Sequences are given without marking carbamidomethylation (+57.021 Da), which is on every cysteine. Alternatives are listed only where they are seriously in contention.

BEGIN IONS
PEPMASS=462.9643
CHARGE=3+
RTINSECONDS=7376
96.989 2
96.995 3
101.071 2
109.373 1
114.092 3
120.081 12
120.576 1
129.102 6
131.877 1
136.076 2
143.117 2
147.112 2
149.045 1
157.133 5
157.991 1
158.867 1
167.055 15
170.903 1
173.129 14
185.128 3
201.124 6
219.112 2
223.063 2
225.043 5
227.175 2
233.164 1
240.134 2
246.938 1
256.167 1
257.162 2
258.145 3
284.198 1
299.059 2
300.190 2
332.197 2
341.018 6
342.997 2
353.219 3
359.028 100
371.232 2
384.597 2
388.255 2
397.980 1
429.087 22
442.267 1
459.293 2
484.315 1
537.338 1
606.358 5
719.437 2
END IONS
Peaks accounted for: {"y1": 147.11, "y3": 388.26, "y4": 459.29, "y5": 606.36, "y6": 719.44, "b2": 201.12, "b3": 300.19, "b4": 371.23, "b5": 484.32, "y1-H2O": 129.10, "y2-H2O": 257.16, "y2-NH3": 258.15, "y4-NH3": 442.27, "b4-H2O": 353.22, "b6-H2O": 537.34, "a2": 173.13, "internal-ALA": 256.17, "internal-LVA": 284.20, "internal-IFA": 332.20, "imm(Q)": 101.07, "imm(F)": 120.08}
Hits:
1) SLVALALIFAIQK (very strong)
Theoretical neutral mass: 1385.8646 Da | Bonds covered: 9 of 12 | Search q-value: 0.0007 | From protein: Structural maintenance of chromosomes protein 3 (SMC3, Q9UQE7) | Position in protein: 1121-1133 | Taxon: Homo sapiens | Measured neutral mass: 1385.871 Da

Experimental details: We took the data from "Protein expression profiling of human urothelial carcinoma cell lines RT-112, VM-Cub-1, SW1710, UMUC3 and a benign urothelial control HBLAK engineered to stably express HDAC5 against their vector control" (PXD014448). In terms of species, the sample is from Homo sapiens. Recorded for this sample: strain: UM-UC-3; material: cultured cells; genotype: HDAC5 overexpression (lentiviral); health: urothelial carcinoma; medium: DMEM GlutaMAX with 10% fetal calf serum. Cleaved with trypsin. How were the spectra acquired? On Q Exactive, using HCD.